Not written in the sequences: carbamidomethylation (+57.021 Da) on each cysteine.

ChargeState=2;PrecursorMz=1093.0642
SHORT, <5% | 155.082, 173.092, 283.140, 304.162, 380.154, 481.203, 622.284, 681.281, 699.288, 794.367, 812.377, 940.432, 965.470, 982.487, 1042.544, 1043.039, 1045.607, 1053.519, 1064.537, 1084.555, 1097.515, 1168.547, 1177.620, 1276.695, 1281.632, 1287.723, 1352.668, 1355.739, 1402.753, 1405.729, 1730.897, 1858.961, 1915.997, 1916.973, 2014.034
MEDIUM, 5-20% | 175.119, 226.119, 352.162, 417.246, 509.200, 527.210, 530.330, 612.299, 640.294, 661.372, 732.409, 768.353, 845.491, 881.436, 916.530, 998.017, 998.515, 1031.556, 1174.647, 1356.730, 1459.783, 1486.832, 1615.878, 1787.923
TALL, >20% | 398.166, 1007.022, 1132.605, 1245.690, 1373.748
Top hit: TAPGAGDEIQLTDAIAMLIER
P(correct): 0.99
PTMs: none; Mass error: +1.9 ppm; Explained intensity: 79%; Backbone bonds with an ion: 20 of 20; Species: Photorhabdus laumondii
Matched peaks: [(155.082, "b2-H2O"), (173.092, "b2"), (175.119, "y1"), (226.119, "int. APG"), (283.140, "int. PGAG"), (304.162, "y2"), (398.166, "int. PGAGD"), (417.246, "y3"), (527.210, "int. PGAGDE"), (530.330, "y4"), (661.372, "y5"), (681.281, "b8-H2O"), (699.288, "b8"), (732.409, "y6"), (794.367, "b9-H2O"), (812.377, "b9"), (845.491, "y7"), (916.530, "y8"), (940.432, "b10"), (998.017, "y19-H2O²⁺"), (998.515, "y19-NH3²⁺"), (1007.022, "y19²⁺"), (1031.556, "y9"), (1042.544, "y20²⁺"), (1043.039, "y20²⁺ 13C"), (1053.519, "b11"), (1084.555, "precursor-NH3²⁺"), (1132.605, "y10"), (1245.690, "y11"), (1355.739, "y12-H2O"), (1356.730, "y12-NH3"), (1373.748, "y12"), (1486.832, "y13"), (1615.878, "y14"), (1730.897, "y15"), (1787.923, "y16"), (1858.961, "y17"), (1915.997, "y18"), (1916.973, "y18 13C")]
Apparently also in the isolation window: IISGGEGHDVVLVEVGGTVGDIESLPFLEAIR, charge 3, m/z 1093.25; its peaks: b10 965.470, y9 1045.607, b11 1064.537, y10 1174.647, b12 1177.620, b13 1276.695, y11 1287.723, y12 1402.753, b14 1405.729, y13 1459.783

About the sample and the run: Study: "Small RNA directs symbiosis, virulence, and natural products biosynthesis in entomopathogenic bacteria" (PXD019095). Source species: Photorhabdus laumondii. The study examines how the Hfq-dependent small RNA ArcZ controls specialized metabolite production in entomopathogenic bacteria by base-pairing with the mRNA of the repressor HexA. Label-free proteomics of bacterial cell pellets was used alongside transcriptomics to describe the regulon. The peptides come from proteins digested with trypsin. The peptides were measured on Q Exactive.